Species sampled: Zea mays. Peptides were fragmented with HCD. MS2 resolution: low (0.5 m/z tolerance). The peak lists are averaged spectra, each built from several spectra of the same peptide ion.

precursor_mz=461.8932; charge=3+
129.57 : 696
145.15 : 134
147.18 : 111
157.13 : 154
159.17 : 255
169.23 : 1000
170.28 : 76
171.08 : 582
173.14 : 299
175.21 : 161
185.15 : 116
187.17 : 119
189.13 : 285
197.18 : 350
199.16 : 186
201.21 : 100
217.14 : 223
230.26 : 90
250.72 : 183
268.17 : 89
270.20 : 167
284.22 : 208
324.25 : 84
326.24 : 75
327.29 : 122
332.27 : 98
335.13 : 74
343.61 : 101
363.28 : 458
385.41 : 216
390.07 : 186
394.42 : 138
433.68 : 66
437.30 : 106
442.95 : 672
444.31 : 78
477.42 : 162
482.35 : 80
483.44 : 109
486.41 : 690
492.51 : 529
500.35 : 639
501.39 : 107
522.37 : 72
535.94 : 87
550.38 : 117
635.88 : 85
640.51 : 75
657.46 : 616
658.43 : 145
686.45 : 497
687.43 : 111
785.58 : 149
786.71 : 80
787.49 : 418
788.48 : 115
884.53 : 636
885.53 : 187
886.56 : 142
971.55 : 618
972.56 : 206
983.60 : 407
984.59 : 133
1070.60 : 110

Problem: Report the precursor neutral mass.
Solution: 1382.658 Da = 3 × (m/z − 1.00728).

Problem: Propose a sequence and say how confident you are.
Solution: TDPVSPTWHSTR 99%

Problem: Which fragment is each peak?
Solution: 486.41: y8²⁺, 442.95: y7²⁺ or b8²⁺, 500.35: y4 or b5, 884.53: y7 or b8, 971.55: y8, 686.45: y5, 363.28: y3, 787.49: y6, 189.13: a2, 159.17: W immonium, 217.14: b2, 972.56: y8 M+1, 199.16: b2-H2O, 390.07: y10³⁺, 250.72: y4²⁺ or b5²⁺, 477.42: y8-H2O²⁺, 175.21: y1, 394.42: y6²⁺, 788.48: y6 M+1, 687.43: y5 M+1, 1070.60: y9, 535.94: y9²⁺, 482.35: b5-H2O or y4-H2O

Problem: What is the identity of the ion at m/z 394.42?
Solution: m/z 394.42 is due to y6²⁺, that is, the last 6 residues (TWHSTR), charge 2+.

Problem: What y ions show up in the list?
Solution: y1, y3, y5, y6, y8, y9 and y10.

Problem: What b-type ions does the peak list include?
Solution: b2.